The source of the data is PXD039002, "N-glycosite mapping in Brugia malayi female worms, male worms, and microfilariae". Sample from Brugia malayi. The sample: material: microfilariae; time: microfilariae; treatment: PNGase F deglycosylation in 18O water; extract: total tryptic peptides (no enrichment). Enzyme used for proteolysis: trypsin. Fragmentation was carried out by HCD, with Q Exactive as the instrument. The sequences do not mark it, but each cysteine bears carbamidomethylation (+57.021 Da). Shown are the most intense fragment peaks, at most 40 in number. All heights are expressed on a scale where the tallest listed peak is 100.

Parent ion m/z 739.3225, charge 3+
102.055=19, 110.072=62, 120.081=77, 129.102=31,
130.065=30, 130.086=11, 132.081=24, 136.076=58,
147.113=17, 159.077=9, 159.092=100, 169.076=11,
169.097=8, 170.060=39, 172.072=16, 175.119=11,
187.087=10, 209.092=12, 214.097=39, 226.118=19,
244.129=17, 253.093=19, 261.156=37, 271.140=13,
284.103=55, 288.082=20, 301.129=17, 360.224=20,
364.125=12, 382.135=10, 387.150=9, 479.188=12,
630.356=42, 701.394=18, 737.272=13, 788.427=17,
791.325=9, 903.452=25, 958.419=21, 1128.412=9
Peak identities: y1 +K = 147.11 | y2 +N = 261.16 | y3 +V = 360.22 | y6 +GNV = 630.36 | y7 +A = 701.39 | y8 +S = 788.43 | y9 +D = 903.45 | y17^2 = 958.42 | b2 +WN = 301.13 | y1-18 = 129.10 | y1-17 = 130.09 | y2-17 = 244.13 | b2-17 = 284.10 | int. SA = 159.08 | int. GN = 172.07 | int. HD = 253.09 | int. GNV = 271.14 | int. EHD-18 = 364.13 | int. EHD = 382.14 | int. PEHD = 479.19 | int. PEHDEE = 737.27 | immonium E = 102.06 | immonium H = 110.07 | immonium F = 120.08 | immonium W = 159.09
Sequence: WNPEHDEEFEDSAGNVVNK
Confidence: 90%
Species: Brugia malayi; Neutral mass: 2214.946 Da; Stretches of unproven order: W1-N2, P3-E10, G14-V16